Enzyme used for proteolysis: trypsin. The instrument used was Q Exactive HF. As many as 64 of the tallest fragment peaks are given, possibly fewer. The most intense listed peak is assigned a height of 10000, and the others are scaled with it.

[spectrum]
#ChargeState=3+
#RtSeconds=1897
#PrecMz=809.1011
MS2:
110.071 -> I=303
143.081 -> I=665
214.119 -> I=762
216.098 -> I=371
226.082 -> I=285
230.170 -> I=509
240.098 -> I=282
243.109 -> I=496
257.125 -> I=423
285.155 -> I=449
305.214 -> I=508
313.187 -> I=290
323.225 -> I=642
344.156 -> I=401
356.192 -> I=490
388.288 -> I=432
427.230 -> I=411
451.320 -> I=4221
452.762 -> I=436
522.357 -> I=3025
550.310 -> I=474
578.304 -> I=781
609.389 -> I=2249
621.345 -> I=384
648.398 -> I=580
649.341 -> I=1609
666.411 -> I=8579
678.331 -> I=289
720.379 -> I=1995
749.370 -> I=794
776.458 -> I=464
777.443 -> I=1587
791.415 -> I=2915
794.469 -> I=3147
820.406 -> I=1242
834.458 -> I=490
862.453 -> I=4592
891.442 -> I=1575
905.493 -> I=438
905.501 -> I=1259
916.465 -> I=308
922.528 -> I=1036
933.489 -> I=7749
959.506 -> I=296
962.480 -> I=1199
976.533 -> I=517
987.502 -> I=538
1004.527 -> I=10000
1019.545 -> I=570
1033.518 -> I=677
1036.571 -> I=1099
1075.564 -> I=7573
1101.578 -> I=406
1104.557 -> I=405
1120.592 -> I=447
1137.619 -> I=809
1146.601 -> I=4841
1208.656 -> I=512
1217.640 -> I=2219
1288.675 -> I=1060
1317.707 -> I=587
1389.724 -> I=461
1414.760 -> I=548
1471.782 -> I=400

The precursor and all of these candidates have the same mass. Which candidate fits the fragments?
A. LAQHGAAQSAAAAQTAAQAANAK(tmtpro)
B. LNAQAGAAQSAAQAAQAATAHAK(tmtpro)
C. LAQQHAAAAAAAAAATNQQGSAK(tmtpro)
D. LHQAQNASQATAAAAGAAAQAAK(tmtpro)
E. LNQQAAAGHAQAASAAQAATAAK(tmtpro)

LAQQHAAAAAAAAAATNQQGSAK(tmtpro), candidate C. The b and y ions that match come to 5 for A, 3 for B, 22 for C, 3 for D and 5 for E.

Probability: 99%
Fragment assignments: H immonium = 110.071 | internal-AA = 143.081 | internal-AAA = 214.119 | internal-TN = 216.098 | internal-NQ = 243.109 | internal-QQ = 257.125 | internal-AAAA = 285.155 | whole tag = 305.214 | b3 = 313.187 | internal-TNQ = 344.156 | y1 = 451.320 | y6-H2O++ = 452.762 | y2 = 522.357 | a5 = 550.310 | b5 = 578.304 | y3 = 609.389 | a6 = 621.345 | y4-H2O = 648.398 | b6 = 649.341 | y4 = 666.411 | b7 = 720.379 | y5-H2O = 776.458 | y5-NH3 = 777.443 | b8 = 791.415 | y5 = 794.469 | a9 = 834.458 | b9 = 862.453 | a10 = 905.493 | y6-NH3 = 905.501 | b10-NH3 = 916.465 | y6 = 922.528 | b10 = 933.489 | a11 = 976.533 | b11-NH3 = 987.502 | b11 = 1004.527 | y7-NH3 = 1019.545 | y7 = 1036.571 | b12 = 1075.564 | y8-NH3 = 1120.592 | y8 = 1137.619 | b13 = 1146.601 | y9 = 1208.656 | b14 = 1217.640 | b15 = 1288.675 | b16 = 1389.724